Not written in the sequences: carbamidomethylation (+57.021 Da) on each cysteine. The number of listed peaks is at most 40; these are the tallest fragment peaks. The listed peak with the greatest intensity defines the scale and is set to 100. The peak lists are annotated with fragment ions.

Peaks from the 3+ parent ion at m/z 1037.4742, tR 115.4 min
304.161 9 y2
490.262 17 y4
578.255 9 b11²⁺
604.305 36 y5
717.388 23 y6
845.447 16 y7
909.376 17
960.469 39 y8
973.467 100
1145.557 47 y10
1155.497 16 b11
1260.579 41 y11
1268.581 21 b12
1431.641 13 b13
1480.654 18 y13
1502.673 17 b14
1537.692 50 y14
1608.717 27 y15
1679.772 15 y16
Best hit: SGAGVCVLHNCIYAAGGYDGQDQLNSVER
Est. probability: 0.99
Mods: only the fixed ones; Molecular formula: C129H200N40O46S2; Error: +0.8 ppm; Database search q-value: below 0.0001; Species: Homo sapiens; Observed mass: 3109.401 Da

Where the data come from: Organism: Homo sapiens. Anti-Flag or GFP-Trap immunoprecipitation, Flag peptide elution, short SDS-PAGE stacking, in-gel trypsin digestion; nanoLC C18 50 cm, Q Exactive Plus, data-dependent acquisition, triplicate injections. Experimental condition: strain: MiaPaCa-2; material: cell lysate immunoprecipitate; genotype: Flag-NUPR1 overexpression; treatment: glucose starvation; time: 24 h; extract: anti-Flag immunoprecipitation. The protease here was trypsin. Instrument used: Q Exactive Plus. Fragmentation used: HCD.